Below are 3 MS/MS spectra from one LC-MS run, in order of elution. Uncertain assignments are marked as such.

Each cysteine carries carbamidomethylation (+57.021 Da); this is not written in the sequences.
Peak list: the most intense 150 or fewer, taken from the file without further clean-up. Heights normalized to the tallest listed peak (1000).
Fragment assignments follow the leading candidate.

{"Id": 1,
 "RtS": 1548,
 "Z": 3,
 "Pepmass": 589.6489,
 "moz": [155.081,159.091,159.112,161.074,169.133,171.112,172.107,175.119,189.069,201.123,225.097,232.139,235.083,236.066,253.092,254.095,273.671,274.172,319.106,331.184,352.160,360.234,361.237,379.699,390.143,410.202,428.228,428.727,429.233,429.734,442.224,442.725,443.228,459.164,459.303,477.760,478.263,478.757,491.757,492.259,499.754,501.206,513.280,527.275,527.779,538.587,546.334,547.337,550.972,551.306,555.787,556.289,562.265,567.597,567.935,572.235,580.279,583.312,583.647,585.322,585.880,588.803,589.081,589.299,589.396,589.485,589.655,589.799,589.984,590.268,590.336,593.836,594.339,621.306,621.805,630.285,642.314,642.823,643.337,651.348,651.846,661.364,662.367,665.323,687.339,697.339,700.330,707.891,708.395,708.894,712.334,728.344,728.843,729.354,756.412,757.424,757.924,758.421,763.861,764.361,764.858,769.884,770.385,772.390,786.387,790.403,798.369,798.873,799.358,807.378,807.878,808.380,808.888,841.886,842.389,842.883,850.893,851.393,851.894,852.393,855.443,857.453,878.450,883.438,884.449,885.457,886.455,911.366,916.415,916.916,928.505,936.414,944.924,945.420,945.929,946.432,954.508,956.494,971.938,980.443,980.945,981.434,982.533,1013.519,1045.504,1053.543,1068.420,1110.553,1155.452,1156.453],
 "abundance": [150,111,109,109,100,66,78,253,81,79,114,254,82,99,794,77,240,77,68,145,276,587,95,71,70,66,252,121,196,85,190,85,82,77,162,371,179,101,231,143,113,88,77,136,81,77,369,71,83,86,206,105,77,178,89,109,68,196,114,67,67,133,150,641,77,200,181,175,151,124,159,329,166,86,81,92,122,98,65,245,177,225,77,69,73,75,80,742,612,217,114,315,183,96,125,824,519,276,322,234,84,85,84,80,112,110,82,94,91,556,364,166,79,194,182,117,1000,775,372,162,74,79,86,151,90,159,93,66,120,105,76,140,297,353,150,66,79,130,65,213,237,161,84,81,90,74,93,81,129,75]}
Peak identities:
175.119 y(1) +R
593.836 y(12) 2+
651.348 y(13) 2+ +D
707.891 y(14) 2+ +L
757.424 y(15) 2+ +V
550.972 y(16) 3+ +H
253.092 b(2) +DH
352.160 b(3) +V
379.699 y(8)-NH3 2+
585.322 y(12)-NH3 2+
235.083 b(2)-H2O
562.265 b(5)-H2O
225.097 a(2)
583.312 precursor-H2O 3+
254.095 b(2) 13C
551.306 y(16) 3+ 13C
583.647 precursor-H2O 3+ 13C
594.339 y(12) 2+ 13C
651.846 y(13) 2+ 13C
708.395 y(14) 2+ 13C
708.894 y(14) 2+ 13C2
757.924 y(15) 2+ 13C
758.421 y(15) 2+ 13C2
Proposed sequence: DHVLDQLGLGSSVGGRR at M+1
Chance of being right: 90%
Formula: C73H124N26O25; Cleavages seen: 6 of 16; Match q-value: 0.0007; Measured neutral mass: 1765.925 Da (M+1 peak)

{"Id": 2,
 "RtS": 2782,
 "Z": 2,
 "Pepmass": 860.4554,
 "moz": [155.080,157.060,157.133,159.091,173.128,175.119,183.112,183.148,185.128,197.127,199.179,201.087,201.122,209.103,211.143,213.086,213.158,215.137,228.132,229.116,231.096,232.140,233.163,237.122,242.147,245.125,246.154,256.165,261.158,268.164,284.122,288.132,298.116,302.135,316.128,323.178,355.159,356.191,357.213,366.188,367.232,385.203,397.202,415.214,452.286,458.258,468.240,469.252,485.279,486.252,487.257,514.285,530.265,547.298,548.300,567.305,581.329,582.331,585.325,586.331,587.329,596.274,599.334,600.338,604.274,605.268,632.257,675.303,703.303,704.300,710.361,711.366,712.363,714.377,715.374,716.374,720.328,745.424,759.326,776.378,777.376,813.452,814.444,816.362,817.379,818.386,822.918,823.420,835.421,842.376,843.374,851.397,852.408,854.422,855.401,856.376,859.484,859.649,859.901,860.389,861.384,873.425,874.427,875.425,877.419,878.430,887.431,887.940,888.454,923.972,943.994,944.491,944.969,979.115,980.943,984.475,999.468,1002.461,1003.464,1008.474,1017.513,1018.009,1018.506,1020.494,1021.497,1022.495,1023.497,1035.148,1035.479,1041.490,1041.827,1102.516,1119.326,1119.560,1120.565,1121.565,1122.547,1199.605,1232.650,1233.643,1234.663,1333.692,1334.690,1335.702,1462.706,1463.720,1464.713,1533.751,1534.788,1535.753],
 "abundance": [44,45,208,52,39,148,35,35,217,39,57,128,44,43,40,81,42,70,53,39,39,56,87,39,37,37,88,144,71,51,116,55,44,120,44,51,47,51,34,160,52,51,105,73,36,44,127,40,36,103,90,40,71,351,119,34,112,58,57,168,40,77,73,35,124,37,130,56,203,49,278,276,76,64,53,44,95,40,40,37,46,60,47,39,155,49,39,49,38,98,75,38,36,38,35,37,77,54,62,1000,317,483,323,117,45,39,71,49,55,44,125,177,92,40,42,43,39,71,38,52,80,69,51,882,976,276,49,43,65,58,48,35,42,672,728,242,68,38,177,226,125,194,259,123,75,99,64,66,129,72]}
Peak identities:
175.119 y(1) +R
232.140 y(2) +G
547.298 y(5) +PFA
710.361 y(6) +Y
873.425 y(7) +Y
1020.494 y(8) +F
1119.560 y(9) +V
1232.650 y(10) +L
1333.692 y(11) +T
185.128 b(2) +AI
256.165 b(3) +A
385.203 b(4) +E
486.252 b(5) +T
599.334 b(6) +L
530.265 y(5)-NH3
468.240 b(5)-H2O
581.329 b(6)-H2O
157.133 a(2)
357.213 a(4)
458.258 a(5)
284.122 internal-AET-H2O
302.135 internal-AET
548.300 y(5) 13C
582.331 b(6)-H2O 13C
600.338 b(6) 13C
711.366 y(6) 13C
712.363 y(6) 13C2
874.427 y(7) 13C
875.425 y(7) 13C2
1021.497 y(8) 13C
1022.495 y(8) 13C2
1023.497 y(8) 13C3
1120.565 y(9) 13C
1121.565 y(9) 13C2
1233.643 y(10) 13C
1334.690 y(11) 13C
1335.702 y(11) 13C2
Proposed sequence: AIAETLVFYYPFAGR at M+2
Chance of being right: 99%
Formula: C84H120N18O21; Cleavages seen: 11 of 14; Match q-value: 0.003; Measured neutral mass: 1718.896 Da (M+2 peak)

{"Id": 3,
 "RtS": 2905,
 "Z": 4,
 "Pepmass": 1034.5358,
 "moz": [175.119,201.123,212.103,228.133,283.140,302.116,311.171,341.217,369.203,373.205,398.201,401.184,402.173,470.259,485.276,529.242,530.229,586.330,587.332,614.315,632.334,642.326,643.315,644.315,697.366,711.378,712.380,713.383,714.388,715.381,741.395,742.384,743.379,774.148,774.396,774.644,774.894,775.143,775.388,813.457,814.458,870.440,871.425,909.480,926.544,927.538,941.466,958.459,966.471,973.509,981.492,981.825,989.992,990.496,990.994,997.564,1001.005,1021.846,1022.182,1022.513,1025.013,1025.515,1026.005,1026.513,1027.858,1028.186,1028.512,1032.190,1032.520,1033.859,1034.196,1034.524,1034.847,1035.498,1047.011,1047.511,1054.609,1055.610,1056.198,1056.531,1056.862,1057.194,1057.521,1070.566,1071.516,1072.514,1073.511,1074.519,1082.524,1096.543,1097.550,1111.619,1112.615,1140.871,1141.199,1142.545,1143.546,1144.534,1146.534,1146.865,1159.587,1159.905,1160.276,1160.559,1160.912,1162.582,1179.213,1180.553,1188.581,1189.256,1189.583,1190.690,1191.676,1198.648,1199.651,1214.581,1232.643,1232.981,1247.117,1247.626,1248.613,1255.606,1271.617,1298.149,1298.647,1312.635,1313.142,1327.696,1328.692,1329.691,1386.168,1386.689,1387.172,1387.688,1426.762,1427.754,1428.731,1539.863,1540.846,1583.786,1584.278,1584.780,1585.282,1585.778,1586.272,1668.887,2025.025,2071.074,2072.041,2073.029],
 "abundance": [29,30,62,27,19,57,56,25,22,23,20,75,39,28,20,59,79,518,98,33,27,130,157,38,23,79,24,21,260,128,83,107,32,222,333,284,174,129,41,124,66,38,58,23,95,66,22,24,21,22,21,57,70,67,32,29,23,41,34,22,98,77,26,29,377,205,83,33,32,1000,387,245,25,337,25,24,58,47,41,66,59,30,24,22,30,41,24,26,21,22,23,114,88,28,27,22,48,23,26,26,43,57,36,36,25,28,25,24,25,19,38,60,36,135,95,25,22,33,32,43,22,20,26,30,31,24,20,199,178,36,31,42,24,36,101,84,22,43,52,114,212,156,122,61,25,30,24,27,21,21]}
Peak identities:
909.480 y(7)
941.466 y(16) 2+
989.992 y(17) 2+ +P
1047.011 y(18) 2+ +N
1096.543 y(19) 2+ +V
1247.117 y(22) 2+ +GLM
1312.635 y(23) 2+ +M
1386.168 y(24) 2+ +F
1583.786 y(28) 2+
1056.198 y(28) 3+
1159.587 y(31) 3+ +PNV
1188.581 y(32) 3+ +S
981.492 y(17)-NH3 2+
1232.643 b(13)-H2O
2025.025 b(20)-NH3
990.496 y(17) 2+ 13C
990.994 y(17) 2+ 13C2
1047.511 y(18) 2+ 13C
1056.531 y(28) 3+ 13C
1056.862 y(28) 3+ 13C2
1057.194 y(28) 3+ 13C3
1247.626 y(22) 2+ 13C
1313.142 y(23) 2+ 13C
1584.278 y(28) 2+ 13C
1584.780 y(28) 2+ 13C2
1585.282 y(28) 2+ 13C3
Proposed sequence: VASISLSPNVPGQIFMGLMVNPPKPGDISYDQYVRESK at M+1
Chance of being right: 80%
Alternatives: VASISLSPN(+0.98)VPGQIFMGLMVNPPKPGDISYDQYVRESK (prob. 5%)
The 1 Da shift has two readings: isotope or deamidation.
Measured neutral mass: 4134.114 Da (M+1 peak)

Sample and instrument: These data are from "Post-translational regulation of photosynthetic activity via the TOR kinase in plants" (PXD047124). Species: Nicotiana benthamiana. Conditions of this sample: material: leaf; treatment: vehicle (DMSO). Digestion: trypsin. Data were collected with HCD fragmentation on Q Exactive.